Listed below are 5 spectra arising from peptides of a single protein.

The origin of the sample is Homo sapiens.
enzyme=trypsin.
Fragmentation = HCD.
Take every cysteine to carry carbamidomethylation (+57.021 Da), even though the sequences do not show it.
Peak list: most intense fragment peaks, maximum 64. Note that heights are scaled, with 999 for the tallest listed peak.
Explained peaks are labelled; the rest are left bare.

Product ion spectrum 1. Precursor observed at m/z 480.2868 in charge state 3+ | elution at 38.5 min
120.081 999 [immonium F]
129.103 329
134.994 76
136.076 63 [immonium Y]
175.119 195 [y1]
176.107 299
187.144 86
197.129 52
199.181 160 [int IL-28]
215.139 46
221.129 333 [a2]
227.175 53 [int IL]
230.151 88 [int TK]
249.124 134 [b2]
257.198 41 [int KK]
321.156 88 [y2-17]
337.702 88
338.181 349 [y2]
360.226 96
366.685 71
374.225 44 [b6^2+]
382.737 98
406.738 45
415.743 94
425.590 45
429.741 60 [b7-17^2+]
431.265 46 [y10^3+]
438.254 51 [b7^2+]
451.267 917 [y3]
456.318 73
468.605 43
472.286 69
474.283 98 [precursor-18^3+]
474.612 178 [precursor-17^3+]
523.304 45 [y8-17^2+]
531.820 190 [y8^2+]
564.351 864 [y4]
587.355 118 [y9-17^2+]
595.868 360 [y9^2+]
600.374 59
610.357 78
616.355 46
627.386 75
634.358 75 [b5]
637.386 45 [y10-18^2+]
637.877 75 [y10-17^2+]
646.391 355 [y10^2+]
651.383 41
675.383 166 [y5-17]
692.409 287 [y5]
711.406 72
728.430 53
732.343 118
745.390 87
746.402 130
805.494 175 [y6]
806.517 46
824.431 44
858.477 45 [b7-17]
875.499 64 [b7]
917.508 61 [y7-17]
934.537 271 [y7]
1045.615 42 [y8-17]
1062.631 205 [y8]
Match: FTKKELQILYR
Assignment confidence: secure, 99%
Competing matches: none found

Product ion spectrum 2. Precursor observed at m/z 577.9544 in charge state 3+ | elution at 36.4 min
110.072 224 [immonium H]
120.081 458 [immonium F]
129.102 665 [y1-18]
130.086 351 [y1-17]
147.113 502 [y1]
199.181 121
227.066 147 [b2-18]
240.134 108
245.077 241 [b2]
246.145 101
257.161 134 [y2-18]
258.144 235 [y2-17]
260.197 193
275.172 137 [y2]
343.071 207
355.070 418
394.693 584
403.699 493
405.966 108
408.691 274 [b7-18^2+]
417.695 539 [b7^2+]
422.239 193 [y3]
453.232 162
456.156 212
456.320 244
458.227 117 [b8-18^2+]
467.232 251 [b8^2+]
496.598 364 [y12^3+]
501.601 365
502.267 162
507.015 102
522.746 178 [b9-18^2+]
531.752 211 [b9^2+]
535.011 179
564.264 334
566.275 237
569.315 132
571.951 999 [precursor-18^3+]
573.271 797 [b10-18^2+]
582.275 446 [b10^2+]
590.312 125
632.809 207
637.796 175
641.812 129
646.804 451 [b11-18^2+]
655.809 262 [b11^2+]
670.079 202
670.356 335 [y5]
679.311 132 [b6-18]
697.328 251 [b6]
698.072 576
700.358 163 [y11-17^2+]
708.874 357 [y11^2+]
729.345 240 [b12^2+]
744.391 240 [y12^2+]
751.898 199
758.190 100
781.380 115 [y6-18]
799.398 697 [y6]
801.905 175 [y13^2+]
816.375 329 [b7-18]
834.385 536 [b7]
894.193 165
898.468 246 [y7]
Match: EDAPRQHVETFFQK
Assignment confidence: secure, 99%
Competing matches: none found

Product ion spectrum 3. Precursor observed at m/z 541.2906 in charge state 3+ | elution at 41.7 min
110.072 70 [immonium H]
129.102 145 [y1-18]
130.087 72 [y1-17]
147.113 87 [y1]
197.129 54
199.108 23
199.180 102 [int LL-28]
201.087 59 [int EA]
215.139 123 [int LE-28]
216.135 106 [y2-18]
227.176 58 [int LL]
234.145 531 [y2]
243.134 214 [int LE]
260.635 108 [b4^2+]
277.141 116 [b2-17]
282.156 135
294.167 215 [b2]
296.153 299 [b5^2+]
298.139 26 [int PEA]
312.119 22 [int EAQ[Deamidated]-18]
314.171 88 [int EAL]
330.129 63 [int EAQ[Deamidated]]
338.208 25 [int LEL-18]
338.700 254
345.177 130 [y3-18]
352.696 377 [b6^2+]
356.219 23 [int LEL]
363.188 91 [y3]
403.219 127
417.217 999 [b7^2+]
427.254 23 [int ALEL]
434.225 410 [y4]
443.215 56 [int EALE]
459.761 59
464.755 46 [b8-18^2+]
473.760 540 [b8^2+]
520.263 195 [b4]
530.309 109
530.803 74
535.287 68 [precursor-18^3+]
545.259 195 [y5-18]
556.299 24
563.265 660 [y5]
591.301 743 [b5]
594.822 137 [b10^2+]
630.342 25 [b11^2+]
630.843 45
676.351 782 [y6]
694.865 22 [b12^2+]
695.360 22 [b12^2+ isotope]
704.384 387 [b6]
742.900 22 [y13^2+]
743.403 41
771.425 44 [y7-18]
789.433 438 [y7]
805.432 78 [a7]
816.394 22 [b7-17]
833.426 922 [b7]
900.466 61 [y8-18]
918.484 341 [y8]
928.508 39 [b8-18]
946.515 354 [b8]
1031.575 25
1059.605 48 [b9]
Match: HRPEALELLEAQ[Deamidated]SK
Assignment confidence: secure, 99%
Competing matches: none found

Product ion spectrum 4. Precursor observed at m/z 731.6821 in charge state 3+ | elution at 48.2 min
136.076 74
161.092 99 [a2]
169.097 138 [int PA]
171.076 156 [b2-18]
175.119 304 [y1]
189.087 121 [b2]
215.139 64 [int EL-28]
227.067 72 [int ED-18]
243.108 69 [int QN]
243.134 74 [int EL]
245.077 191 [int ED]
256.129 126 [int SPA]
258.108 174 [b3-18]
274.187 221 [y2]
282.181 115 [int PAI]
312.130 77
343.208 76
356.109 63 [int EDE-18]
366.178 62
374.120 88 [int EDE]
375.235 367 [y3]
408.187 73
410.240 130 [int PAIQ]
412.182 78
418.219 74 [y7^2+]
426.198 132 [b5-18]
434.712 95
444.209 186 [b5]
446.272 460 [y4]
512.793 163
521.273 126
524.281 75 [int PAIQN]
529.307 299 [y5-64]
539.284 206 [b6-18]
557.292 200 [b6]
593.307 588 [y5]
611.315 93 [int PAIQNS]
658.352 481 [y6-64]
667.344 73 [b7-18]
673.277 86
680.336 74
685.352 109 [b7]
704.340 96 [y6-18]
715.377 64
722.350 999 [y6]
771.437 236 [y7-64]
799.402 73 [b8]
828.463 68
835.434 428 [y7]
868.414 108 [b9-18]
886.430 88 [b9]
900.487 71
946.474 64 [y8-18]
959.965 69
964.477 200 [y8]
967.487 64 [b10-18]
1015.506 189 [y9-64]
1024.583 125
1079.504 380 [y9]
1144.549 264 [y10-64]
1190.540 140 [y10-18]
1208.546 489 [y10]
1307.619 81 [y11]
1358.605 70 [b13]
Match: TSSPAIQNSVEDELEM[Oxidation]ATVR
Assignment confidence: secure, 99%
Competing matches: none found

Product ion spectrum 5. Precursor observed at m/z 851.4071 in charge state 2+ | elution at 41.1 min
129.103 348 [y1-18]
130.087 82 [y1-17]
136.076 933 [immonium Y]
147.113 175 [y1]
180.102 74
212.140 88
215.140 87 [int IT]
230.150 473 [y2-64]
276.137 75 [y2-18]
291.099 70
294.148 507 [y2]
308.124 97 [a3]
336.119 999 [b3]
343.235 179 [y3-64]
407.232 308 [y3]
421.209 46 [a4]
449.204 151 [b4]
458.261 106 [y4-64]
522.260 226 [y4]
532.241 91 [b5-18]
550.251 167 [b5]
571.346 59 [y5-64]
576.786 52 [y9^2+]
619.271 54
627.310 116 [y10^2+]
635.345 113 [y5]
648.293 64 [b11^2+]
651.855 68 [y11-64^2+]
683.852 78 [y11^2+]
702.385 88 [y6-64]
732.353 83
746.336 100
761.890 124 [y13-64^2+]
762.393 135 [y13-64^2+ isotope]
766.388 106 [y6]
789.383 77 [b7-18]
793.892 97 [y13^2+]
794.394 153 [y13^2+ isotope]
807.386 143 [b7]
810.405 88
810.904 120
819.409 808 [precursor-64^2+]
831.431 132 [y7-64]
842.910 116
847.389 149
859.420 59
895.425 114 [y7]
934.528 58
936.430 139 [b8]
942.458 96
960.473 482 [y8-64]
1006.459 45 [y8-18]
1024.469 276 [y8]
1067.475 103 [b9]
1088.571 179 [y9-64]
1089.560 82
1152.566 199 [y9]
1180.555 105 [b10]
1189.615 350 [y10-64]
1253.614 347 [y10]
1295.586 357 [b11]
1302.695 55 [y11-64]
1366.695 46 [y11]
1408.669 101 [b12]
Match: DGYITKEEMLDIM[Oxidation]K
Assignment confidence: secure, 99%
Competing matches: none found

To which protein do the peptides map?
Kv channel-interacting protein 4 (KCNIP4, Q6PIL6).

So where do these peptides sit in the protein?
TSSPAIQNSVEDELEMATVR (48-67), HRPEALELLEAQSK (68-81), FTKKELQILYR (82-92), DGYITKEEMLDIMK (173-186), EDAPRQHVETFFQK (202-215).

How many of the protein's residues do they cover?
73 of 250 residues covered (29%).